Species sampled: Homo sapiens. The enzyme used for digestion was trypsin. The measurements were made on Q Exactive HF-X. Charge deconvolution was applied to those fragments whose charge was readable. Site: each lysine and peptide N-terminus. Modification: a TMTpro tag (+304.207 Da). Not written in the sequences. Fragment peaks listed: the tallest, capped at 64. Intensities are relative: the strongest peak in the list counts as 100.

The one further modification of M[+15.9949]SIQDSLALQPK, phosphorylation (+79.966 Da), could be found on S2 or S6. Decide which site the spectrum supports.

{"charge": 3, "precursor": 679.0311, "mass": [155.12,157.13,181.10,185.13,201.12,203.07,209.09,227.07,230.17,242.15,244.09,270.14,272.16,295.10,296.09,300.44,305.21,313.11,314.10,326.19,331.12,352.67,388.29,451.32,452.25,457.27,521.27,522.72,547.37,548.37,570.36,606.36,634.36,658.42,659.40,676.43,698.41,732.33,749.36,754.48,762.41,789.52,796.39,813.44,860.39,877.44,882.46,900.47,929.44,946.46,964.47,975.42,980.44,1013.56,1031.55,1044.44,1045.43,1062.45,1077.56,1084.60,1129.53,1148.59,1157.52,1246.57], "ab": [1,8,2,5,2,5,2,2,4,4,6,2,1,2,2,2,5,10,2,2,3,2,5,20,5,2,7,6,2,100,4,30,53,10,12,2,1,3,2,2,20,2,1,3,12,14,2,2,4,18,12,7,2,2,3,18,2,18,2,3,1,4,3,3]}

M[+15.9949]S[+79.9663]IQDSLALQPK, with S2 as the site. b3 at 732.33, b4 at 860.39 and b5 at 975.42 can be matched with the modification on S2, but not with it on S6.

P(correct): 0.99
Matched peaks:
451.32: y1
548.37: y2
676.43: y3
789.52: y4
452.25: b1
732.33: b3
860.39: b4
975.42: b5
1062.45: b6
1246.57: b8
658.42: y3-H2O
659.40: y3-NH3
521.27: b2-H3PO4
634.36: b3-H3PO4
762.41: b4-H3PO4
796.39: b4-CH4SO
877.44: b5-H3PO4
964.47: b6-H3PO4
1044.44: b6-H2O
1045.43: b6-NH3
1077.56: b7-H3PO4
1157.52: b7-H2O
1148.59: b8-H3PO4
157.13: internal LA-CO
185.13: internal LA
201.12: internal SL
203.07: internal DS
242.15: internal IQ
244.09: internal QD
272.16: internal SLA
313.11: internal QDS-H2O
331.12: internal QDS
305.21: intact tag